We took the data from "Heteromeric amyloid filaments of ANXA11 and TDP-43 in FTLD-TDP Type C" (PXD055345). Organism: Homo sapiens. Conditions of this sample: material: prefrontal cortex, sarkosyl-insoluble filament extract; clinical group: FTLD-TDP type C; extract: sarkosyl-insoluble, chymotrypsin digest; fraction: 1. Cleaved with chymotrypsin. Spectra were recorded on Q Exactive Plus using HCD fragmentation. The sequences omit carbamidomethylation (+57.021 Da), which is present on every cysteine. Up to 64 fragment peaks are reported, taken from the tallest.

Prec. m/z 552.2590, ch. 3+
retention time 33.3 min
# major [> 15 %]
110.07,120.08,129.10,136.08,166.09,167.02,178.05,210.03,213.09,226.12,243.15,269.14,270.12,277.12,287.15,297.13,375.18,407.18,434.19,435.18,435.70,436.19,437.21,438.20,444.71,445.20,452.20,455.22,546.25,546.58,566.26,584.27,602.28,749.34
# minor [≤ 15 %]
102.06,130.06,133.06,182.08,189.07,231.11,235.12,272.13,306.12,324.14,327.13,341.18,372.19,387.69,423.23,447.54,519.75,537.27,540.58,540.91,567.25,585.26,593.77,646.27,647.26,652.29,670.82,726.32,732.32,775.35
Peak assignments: 166.09 [y1], 423.23 [y3], 537.27 [y4], 269.14 [y4++], 652.29 [y5], 749.34 [y6], 375.18 [y6++], 602.28 [y10++], 670.82 [y11++], 447.54 [y11+++], 452.20 [b3], 277.12 [y2-H2O], 732.32 [y6-NH3], 593.77 [y10-NH3++], 297.13 [b2-H2O], 434.19 [b3-H2O], 435.18 [b3-NH3], 646.27 [b5-H2O], 647.26 [b5-NH3], 775.35 [b6-NH3], 387.69 [b6-H2O++], 444.71 [b7-H2O++], 445.20 [b7-NH3++], 287.15 [a2], 546.25 [precursor-H2O+++], 546.58 [precursor-NH3+++], 213.09 [PD internal], 235.12 [HP internal], 243.15 [KN internal], 324.14 [WH internal], 327.13 [NPD internal], 341.18 [PDK internal], 372.19 [NKE internal], 455.22 [PDKN internal], 584.27 [PDNKE internal], 102.06 [imm(E)], 110.07 [imm(H)], 120.08 [imm(F)]
Candidates:
1. QWHPDKNPDNKEF - confident, 99%
Mass error: +1.0 ppm | Share of listed intensity explained: 65% | Protein: DnaJ homolog subfamily B member 2 (DNAJB2, P25686) | Order taken from the database: Q1-W2, P4-N7, K11-E12